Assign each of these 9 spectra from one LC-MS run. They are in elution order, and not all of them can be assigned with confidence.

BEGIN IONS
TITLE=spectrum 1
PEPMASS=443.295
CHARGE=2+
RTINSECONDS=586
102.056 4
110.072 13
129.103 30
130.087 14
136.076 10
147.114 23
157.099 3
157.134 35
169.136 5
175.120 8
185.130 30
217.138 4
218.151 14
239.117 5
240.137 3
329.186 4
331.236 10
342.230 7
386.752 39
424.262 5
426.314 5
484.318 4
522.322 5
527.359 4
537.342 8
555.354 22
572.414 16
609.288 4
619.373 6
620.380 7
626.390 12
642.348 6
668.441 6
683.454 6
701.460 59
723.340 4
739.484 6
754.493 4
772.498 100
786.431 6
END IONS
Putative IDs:
1. IAEKLLAK (high, 90%)
2. LAEKILAK (very low, 5%)
The I/L forms fit the peaks equally well.
Peak assignments (top candidate): 772.498 -> y7, 701.460 -> y6, 386.752 -> y7^2+, 157.134 -> a2, 129.103 -> y1-H2O, 185.130 -> b2, 147.114 -> y1, 555.354 -> b5, 572.414 -> y5, 218.151 -> y2, 130.087 -> y1-NH3, 331.236 -> y3, 537.342 -> b5-H2O, 342.230 -> y6-H2O^2+, 668.441 -> b6, 683.454 -> y6-H2O, 426.314 -> y4-H2O, 424.262 -> b4-H2O, 102.056 -> imm E, 484.318 -> int(EKLL), 754.493 -> y7-H2O, 527.359 -> a5, 329.186 -> int(AEK)

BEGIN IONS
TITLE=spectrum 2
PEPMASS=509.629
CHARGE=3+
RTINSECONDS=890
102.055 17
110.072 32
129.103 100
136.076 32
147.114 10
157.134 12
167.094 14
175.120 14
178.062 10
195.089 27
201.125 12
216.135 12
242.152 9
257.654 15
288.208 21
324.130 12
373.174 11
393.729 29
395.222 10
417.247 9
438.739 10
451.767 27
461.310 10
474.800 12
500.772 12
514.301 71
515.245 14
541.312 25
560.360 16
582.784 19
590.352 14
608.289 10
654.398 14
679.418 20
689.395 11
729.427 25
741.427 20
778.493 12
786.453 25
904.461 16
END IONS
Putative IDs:
1. RLAAELSPEGLSKR (high, 90%)
Peak assignments: 393.729 -> y7^2+, 786.453 -> y7, 541.312 -> b5, 741.427 -> b7, 102.055 -> imm E, 560.360 -> y5, 175.120 -> y1, 654.398 -> b6, 689.395 -> y6

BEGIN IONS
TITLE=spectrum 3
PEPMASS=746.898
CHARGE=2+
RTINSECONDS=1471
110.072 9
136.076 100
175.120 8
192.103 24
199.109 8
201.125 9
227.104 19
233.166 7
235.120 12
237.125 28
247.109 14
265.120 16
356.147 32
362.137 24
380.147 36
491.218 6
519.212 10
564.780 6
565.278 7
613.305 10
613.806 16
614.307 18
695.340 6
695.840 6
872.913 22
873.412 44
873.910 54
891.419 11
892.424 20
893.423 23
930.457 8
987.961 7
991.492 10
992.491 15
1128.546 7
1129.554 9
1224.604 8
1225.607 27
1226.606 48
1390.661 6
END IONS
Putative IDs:
1. FLESPQGQQIFAK (low, 60%)
Peak assignments: 1129.554 -> b10 isotope, 201.125 -> y2-NH3, 233.166 -> a2, 1128.546 -> b10

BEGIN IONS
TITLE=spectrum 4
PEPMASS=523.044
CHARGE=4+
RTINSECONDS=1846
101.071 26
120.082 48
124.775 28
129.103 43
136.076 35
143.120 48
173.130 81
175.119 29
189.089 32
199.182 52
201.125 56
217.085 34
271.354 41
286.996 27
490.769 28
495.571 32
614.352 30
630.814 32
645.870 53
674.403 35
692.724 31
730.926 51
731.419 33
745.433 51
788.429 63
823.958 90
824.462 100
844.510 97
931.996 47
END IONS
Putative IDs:
1. ILSEADGLVAKIEQQYRR (high, 90%)
Peak assignments: 824.462 -> y14^2+ isotope, 823.958 -> y14^2+, 788.429 -> y13^2+, 645.870 -> y10^2+, 199.182 -> a2, 730.926 -> y12^2+, 931.996 -> y16^2+, 136.076 -> imm Y, 175.119 -> y1, 101.071 -> imm Q

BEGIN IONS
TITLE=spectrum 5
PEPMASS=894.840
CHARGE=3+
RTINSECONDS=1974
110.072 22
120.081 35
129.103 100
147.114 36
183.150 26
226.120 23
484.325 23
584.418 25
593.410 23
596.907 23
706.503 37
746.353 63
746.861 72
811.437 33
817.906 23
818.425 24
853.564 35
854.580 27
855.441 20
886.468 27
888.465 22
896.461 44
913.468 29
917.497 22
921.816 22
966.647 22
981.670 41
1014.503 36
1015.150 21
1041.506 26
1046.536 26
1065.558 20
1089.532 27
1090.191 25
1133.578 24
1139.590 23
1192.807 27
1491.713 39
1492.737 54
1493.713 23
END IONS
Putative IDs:
1. RIPLLIFKPIPGQEEENATFLEK (high, 90%)
Peak assignments: 129.103 -> y1-H2O, 746.861 -> y13^2+ isotope, 746.353 -> y13^2+, 981.670 -> b8, 1491.713 -> y13, 706.503 -> b6, 147.114 -> y1, 120.081 -> imm F, 853.564 -> b7, 593.410 -> b5

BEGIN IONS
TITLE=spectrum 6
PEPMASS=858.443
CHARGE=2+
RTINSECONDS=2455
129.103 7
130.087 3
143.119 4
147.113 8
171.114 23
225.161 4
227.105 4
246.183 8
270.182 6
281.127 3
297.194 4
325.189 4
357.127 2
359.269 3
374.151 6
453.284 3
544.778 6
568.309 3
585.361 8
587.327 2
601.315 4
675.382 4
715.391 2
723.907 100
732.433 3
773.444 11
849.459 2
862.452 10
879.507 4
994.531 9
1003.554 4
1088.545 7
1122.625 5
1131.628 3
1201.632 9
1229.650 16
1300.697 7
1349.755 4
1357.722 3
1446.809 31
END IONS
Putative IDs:
1. QGGMIPEPEEIVAAFK (high, 90%)
Peak assignments: 1229.650 -> y11, 147.113 -> y1, 129.103 -> y1-H2O, 374.151 -> b4, 1003.554 -> y9, 130.087 -> y1-NH3, 357.127 -> b4-NH3

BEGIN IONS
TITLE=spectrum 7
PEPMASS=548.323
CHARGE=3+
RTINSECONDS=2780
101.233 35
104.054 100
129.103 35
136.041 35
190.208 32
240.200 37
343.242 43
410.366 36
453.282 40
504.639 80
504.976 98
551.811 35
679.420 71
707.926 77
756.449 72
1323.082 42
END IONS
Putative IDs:
1. MPGPIAEVYKVLGLR (high, 90%)
Peak assignments: 104.054 -> imm M, 504.976 -> y14^3+ isotope, 504.639 -> y14^3+, 707.926 -> y13^2+, 756.449 -> y14^2+, 679.420 -> y12^2+, 343.242 -> y6^2+

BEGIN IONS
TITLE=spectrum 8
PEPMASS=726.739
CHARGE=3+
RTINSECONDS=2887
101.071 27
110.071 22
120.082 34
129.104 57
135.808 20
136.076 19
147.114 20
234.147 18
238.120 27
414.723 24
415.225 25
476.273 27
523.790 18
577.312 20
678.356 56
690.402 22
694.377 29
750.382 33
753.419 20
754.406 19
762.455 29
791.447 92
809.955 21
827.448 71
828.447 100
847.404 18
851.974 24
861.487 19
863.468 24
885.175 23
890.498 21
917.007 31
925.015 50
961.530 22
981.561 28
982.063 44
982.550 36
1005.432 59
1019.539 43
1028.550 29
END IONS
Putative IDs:
1. LAHGIDALPASLEEALTELSK (high, 90%)
Peak assignments: 791.447 -> b8, 129.104 -> y1-H2O, 678.356 -> b7, 1019.539 -> y9, 1028.550 -> b11-H2O, 694.377 -> y13^2+, 476.273 -> y4, 851.974 -> b17^2+, 690.402 -> y6, 110.071 -> imm H, 890.498 -> y8, 147.114 -> y1, 577.312 -> y5, 523.790 -> b11^2+, 234.147 -> y2

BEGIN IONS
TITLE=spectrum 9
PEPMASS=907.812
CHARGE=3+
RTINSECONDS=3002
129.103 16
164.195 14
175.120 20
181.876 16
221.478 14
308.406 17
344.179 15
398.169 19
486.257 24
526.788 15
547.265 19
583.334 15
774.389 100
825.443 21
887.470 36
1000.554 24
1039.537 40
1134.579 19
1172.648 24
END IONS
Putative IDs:
1. TGVDLPELDVPGQDLTALLPEEMLR (high, 90%)
Peak assignments: 774.389 -> y6, 1039.537 -> b10, 887.470 -> y7, 1000.554 -> y8, 1172.648 -> y10, 486.257 -> b5, 825.443 -> b8, 175.120 -> y1, 398.169 -> int(PGQD)

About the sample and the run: organism=Acididesulfobacillus acetoxydans. Recorded for this sample: strain: DSM 29876; material: cells; medium: anoxic basal medium with glycerol and yeast extract; time: mid-exponential phase; treatment: nitrate as electron acceptor (20 mM nitrate). Cleavage enzyme: trypsin. Acquired on Orbitrap Exploris 480 with HCD.